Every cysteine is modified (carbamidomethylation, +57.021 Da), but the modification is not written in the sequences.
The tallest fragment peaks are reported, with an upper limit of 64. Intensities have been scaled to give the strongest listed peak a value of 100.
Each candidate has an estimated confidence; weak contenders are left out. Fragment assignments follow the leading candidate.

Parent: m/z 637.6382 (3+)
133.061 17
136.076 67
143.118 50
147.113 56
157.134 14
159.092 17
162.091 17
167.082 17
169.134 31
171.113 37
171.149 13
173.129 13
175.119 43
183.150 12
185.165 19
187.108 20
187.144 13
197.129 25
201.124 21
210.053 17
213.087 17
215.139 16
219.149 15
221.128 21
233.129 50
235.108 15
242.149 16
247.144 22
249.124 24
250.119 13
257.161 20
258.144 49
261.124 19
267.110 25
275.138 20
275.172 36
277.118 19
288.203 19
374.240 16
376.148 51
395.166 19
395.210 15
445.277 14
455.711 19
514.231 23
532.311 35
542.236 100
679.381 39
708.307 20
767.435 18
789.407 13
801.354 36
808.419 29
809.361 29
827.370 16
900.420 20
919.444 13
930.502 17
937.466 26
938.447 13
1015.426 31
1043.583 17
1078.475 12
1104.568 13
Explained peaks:
  147.113 y1
  257.161 y2-H2O
  258.144 y2-NH3
  267.110 b2
  275.172 y2
  374.240 y3
  395.166 b3
  445.277 y4
  532.311 y5
  542.236 b4
  679.381 y6
  708.307 b6-H2O
  808.419 y7
  809.361 b7-H2O
  827.370 b7
  919.444 y8-H2O
  937.466 y8
Leading candidate: HEQFPSTFEEFSAVQK (prob. 0.99)
Mods: none
Formula: C87H123N21O28
Calculated mass: 1909.8846 Da
Intensity explained: 34%
Cleavages seen: 12 of 15
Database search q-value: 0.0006
Species: Caenorhabditis elegans
Measured neutral mass: 1909.893 Da
Order taken from the database: H1-E2, P5-T7

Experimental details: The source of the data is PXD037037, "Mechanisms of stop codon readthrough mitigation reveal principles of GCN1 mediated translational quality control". Organisms in this study: Caenorhabditis elegans and Homo sapiens. Proteins were proteolysed with trypsin. Recorded with HCD fragmentation (instrument: Q Exactive HF).